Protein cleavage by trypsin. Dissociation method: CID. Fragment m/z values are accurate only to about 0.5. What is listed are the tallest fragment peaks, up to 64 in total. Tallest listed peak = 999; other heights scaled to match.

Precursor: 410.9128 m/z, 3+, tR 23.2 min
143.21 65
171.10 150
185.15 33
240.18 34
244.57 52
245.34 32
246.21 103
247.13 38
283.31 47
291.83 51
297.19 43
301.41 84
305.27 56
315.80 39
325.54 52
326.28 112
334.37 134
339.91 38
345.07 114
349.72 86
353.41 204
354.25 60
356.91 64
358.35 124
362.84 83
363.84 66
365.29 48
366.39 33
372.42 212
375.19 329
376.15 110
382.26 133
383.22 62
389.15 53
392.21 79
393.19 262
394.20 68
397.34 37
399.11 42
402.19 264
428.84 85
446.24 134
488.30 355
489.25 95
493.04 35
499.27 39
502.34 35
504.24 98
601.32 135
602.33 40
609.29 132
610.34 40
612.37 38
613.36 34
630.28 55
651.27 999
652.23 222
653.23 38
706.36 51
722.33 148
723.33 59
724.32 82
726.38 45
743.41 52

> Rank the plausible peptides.
  KKELMLLEAR | 0.99

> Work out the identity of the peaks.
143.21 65 ?
171.10 150 ?
185.15 33 ?
240.18 34 b2-NH3
244.57 52 ?
245.34 32 ?
246.21 103 y2
247.13 38 ?
283.31 47 ?
291.83 51 ?
297.19 43 ?
301.41 84 y5²⁺
305.27 56 ?
315.80 39 b5²⁺
325.54 52 ?
326.28 112 ?
334.37 134 ?
339.91 38 ?
345.07 114 ?
349.72 86 ?
353.41 204 ?
354.25 60 ?
356.91 64 ?
358.35 124 ?
362.84 83 ?
363.84 66 ?
365.29 48 ?
366.39 33 ?
372.42 212 b6²⁺
375.19 329 y3
376.15 110 y3 M+1
382.26 133 ?
383.22 62 ?
389.15 53 ?
392.21 79 ?
393.19 262 ?
394.20 68 ?
397.34 37 ?
399.11 42 ?
402.19 264 ?
428.84 85 b7²⁺
446.24 134 ?
488.30 355 y4
489.25 95 y4 M+1
493.04 35 ?
499.27 39 b4
502.34 35 ?
504.24 98 ?
601.32 135 y5
602.33 40 y5 M+1
609.29 132 ?
610.34 40 ?
612.37 38 ?
613.36 34 ?
630.28 55 b5
651.27 999 ?
652.23 222 ?
653.23 38 ?
706.36 51 ?
722.33 148 ?
723.33 59 ?
724.32 82 ?
726.38 45 ?
743.41 52 b6